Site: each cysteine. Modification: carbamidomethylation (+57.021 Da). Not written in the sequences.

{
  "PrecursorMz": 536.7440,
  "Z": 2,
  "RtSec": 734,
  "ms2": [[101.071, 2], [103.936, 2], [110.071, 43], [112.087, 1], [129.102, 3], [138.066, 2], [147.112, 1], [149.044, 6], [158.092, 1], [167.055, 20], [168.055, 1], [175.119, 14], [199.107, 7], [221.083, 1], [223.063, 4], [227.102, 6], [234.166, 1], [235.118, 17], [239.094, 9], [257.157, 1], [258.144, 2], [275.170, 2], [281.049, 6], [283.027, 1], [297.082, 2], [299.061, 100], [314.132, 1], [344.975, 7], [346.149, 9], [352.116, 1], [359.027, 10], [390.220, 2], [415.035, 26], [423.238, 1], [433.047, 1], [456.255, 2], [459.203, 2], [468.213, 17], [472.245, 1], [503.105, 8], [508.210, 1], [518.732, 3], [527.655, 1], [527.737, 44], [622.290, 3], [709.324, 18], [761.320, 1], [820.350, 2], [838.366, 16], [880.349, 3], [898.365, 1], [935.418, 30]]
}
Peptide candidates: {"HPESGFQDR": "99%"}
Modifications: none
Monoisotopic mass: 1071.4734 Da
Precursor mass error: +0.1 ppm
Matched intensity: 51%
Protein match: Methionine S-methyltransferase (MARPO_0008s0067, A0A2R6XMG7)
Residues: 111-119
Measured neutral mass: 1071.473 Da
Peak labels: 527.737 is p-18^2+, 110.071 is imm(H), 935.418 is y8, 709.324 is y6, 235.118 is b2, 468.213 is y8^2+, 838.366 is y7, 175.119 is y1, 346.149 is b3-18, 199.107 is int PE-28, 227.102 is int PE, 622.290 is y5, 880.349 is b8-18, 459.203 is y8-18^2+, 820.350 is y7-18, 101.071 is imm(Q), 314.132 is int PES, 898.365 is b8, 158.092 is y1-17, 112.087 is imm(R-17), 508.210 is b5

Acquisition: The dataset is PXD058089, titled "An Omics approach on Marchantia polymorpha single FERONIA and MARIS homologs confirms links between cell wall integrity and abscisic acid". Derived from Marchantia polymorpha. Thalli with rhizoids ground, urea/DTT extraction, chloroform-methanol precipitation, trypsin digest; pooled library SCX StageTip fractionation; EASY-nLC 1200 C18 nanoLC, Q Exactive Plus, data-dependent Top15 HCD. Recorded for this sample: run type: fraction series; material: thallus with rhizoids; pooled conditions: Tak-1, Tak-2, Mpfer-1, Mpmri-1; extract: strong cation exchange fractionation; fraction: SCX fraction 8. The peptides come from proteins digested with trypsin. The instrument in this experiment was Q Exactive Plus; ions were fragmented by HCD.